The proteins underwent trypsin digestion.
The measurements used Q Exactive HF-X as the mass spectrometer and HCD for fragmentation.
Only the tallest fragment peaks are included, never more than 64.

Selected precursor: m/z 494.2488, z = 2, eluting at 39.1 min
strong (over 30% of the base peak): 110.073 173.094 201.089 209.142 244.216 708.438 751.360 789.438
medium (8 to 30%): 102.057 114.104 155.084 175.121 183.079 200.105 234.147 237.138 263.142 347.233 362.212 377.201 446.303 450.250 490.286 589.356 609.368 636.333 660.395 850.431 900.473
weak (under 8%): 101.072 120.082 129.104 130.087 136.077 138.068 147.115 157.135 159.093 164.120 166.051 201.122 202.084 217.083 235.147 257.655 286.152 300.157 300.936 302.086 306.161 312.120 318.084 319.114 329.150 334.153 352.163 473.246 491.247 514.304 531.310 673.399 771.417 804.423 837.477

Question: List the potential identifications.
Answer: HVDFWQR
Chance of being right: 0.98

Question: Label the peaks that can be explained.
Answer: y1+ = 175.12, y4+ = 636.33, y5+ = 751.36, y6+ = 850.43, b2+ = 237.14, b3+ = 352.16, y2-NH3+ = 286.15, b3-H2O+ = 334.15, a2+ = 209.14, immonium Q = 101.07, immonium H = 110.07, immonium F = 120.08, immonium W = 159.09
Another precursor seems to contribute: AQEAVLAMR, 2+, precursor 494.77. Ions: b2+ = 200.11, y2+ = 306.16, b3+ = 329.15, y3+ = 377.20, y4+ = 490.29, y5+ = 589.36, y6+ = 660.40, y7+ = 789.44